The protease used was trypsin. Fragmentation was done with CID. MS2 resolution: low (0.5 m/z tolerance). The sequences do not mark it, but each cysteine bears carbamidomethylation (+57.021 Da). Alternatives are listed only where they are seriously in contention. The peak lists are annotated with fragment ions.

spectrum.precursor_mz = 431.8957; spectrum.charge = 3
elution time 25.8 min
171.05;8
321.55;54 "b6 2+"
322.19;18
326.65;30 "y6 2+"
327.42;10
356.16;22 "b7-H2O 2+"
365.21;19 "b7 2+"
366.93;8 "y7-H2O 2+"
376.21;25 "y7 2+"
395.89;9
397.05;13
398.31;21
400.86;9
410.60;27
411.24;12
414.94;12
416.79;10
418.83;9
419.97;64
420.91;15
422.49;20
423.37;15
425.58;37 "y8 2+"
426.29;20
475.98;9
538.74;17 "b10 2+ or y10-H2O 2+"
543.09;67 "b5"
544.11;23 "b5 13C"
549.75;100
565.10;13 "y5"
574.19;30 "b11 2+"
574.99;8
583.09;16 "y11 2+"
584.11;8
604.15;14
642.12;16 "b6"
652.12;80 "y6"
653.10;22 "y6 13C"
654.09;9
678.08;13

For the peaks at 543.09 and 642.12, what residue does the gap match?
It works out to 99.03, which fits valine (V) (residue mass 99.07).

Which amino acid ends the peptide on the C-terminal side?
Residue: lysine (K).

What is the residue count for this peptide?
Number of residues: 12.

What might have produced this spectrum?
KAEDVVSSM(ox)LAK
Estimated probability: 99%

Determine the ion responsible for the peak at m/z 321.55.
The peak at m/z 321.55 is the ion b6 2+, which here means the first 6 residues (KAEDVV), charge 2+.

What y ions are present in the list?
y5, y6, y7, y8 and y11.

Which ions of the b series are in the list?
b5, b6, b7 and b11.

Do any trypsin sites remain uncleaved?
1; cleavage was missed after K1.